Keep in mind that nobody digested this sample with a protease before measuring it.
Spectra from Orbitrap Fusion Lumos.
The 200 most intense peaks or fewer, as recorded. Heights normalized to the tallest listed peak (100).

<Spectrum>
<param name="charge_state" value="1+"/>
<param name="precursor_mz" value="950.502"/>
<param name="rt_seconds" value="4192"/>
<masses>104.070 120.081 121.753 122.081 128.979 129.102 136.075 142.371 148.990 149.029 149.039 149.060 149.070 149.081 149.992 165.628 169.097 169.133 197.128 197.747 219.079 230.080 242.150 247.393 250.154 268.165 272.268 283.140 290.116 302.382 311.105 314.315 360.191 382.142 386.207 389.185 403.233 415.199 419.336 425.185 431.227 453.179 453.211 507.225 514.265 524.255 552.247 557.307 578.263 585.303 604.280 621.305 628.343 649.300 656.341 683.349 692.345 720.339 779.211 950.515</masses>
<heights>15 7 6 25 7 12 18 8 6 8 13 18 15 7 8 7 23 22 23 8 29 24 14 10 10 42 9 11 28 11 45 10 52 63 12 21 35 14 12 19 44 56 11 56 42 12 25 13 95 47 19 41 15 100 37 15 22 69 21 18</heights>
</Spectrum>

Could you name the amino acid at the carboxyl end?
L/I, leucine or isoleucine.

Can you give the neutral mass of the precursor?
949.495 Da [(m/z − 1.00728) × 1].

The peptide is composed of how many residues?
Its length is 9 residues.

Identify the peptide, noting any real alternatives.
APVYM[Oxidation]AAVL
Match probability: 85%
Lower-ranked matches: APVYM[Oxidation]AAVI (15%)
The I/L forms fit the peaks equally well.

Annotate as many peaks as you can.
649.300 b6
578.263 b5
720.339 b7
382.142 int(YM[Oxidation]A)
453.179 int(YM[Oxidation]AA)
507.225 int(PVYM[Oxidation])
360.191 int(PVY)
585.303 b6-CH4SO
431.227 b4
268.165 b3
514.265 b5-CH4SO
621.305 a6
656.341 b7-CH4SO
403.233 a4
290.116 int(M[Oxidation]AA)
169.097 b2
692.345 a7
389.185 int(M[Oxidation]AAV)
136.075 imm. Y
683.349 y6
242.150 int(AAV)

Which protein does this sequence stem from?
Histone H2A type 2-A (H2AC18, Q6FI13), residues 48 to 56; the same sequence is also encoded elsewhere (other genes: 3).